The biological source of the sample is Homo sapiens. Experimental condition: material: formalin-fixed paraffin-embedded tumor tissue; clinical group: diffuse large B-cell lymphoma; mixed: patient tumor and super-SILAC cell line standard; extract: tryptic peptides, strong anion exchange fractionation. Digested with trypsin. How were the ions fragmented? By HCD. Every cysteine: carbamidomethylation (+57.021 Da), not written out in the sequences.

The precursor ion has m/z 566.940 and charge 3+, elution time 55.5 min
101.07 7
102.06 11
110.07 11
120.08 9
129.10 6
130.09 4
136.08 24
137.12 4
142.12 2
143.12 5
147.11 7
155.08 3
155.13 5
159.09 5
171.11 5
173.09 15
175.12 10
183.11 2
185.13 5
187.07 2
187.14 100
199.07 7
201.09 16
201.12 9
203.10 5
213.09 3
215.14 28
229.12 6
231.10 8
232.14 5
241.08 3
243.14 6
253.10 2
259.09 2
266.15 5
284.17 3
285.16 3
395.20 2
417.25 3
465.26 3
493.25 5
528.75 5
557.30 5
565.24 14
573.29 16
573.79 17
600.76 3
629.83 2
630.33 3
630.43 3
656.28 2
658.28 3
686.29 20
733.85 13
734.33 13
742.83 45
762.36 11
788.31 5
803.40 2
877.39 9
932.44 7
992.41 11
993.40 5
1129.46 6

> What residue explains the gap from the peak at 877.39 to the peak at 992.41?
The match is aspartate (D): gap 115.02, residue mass 115.03.

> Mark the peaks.
y1 +R (175.12), y3 +LE (417.25), y6 +SEE (762.36), y7 +N(deam) (877.39), y8 +D (992.41), y9 +H (1129.46), y9++ (565.24), y10++ +A (600.76), y12++ +GN (686.29), y13++ +L (742.83), b2 +TI (215.14), a2 (187.14), int. LG-CO (143.12), int. LG (171.11), int. EE-CO (231.10), int. EE-H2O (241.08), int. EL (243.14), int. HD (253.10), int. EE (259.09), int. LGN (285.16), imm(E) (102.06), imm(H) (110.07)

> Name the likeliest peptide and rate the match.
#1 TILGNAHDN(deam)SEELER, probability 0.99

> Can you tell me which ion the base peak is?
Ion a2 is the peak at m/z 187.14: the first 2 residues (TI), charge 1+, minus CO.

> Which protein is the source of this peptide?
Serine/threonine-protein phosphatase 6 regulatory ankyrin repeat subunit B (ANKRD44, Q8N8A2), residues 488 to 502.

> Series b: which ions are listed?
b2.